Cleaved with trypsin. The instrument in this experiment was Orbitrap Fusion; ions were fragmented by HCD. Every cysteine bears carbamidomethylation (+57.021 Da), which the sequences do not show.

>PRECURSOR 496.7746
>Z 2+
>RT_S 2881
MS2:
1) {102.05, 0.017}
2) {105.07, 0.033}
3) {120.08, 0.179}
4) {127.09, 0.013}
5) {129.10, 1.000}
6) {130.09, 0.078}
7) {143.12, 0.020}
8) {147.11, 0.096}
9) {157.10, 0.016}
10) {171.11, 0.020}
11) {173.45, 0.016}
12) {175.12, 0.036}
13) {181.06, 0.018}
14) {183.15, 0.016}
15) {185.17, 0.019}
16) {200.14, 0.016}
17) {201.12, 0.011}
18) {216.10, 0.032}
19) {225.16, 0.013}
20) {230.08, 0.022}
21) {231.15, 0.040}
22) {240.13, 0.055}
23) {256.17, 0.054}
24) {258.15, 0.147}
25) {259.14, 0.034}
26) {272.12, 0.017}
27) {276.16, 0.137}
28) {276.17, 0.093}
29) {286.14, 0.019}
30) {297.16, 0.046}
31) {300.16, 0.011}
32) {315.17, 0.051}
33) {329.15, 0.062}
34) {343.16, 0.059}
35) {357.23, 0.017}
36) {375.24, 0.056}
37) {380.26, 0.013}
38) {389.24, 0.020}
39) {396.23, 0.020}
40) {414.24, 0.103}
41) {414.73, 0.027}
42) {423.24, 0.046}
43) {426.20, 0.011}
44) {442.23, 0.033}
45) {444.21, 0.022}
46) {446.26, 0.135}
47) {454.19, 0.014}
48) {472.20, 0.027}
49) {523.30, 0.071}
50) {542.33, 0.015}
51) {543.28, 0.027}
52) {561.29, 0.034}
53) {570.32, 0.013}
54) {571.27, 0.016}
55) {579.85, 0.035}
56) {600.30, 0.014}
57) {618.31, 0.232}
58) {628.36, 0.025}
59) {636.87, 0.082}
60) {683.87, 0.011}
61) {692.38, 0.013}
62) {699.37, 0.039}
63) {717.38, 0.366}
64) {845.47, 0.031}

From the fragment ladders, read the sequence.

The precursor, m/z 496.7746 with charge state 2+, has neutral mass 991.535 Da.

y ladder (C-terminus first), start = water + proton (19.018):
y1 147.11: +128.09 = K
y2 276.16: +129.05 = E
y3 389.24: +113.08 = L/I
y4 446.26: +57.02 = G
y5 561.29: +115.03 = D
y6 618.31: +57.02 = G
y8 845.47: +227.16 = a gap (could be K + V, in either order)
Last y ion to whole peptide (MH+): 147.07 = F

b ions read from the N-terminal end; the starting point is a proton (1.007):
b2 276.17: +275.16 = a gap (could be F + K, in either order)
b3 375.24: +99.07 = V

Given the precursor mass, the b ion at 276.17 and the y ion at 845.47 break bonds that are 128.09 apart: K

Result: FKVGDGIEK, 991.534 Da (calculated). The ladders do not distinguish L from I.

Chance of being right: 99%
Marked peaks: [(102.05, "Imm-E"), (120.08, "Imm-F"), (129.10, "y1-H2O"), (130.09, "y1-NH3"), (143.12, "internal GI-CO"), (147.11, "y1"), (157.10, "internal VG"), (171.11, "internal GI"), (230.08, "internal GDG"), (258.15, "y2-H2O"), (259.14, "b2-NH3"), (272.12, "internal VGD"), (276.16, "y2"), (276.17, "b2"), (286.14, "internal DGI"), (300.16, "internal GIE"), (329.15, "internal VGDG"), (343.16, "internal GDGI"), (357.23, "b3-H2O"), (375.24, "b3"), (389.24, "y3"), (414.24, "y8-H2O²⁺"), (414.73, "y8-NH3²⁺"), (423.24, "y8²⁺"), (446.26, "y4"), (543.28, "y5-H2O"), (561.29, "y5"), (600.30, "y6-H2O"), (618.31, "y6"), (845.47, "y8")]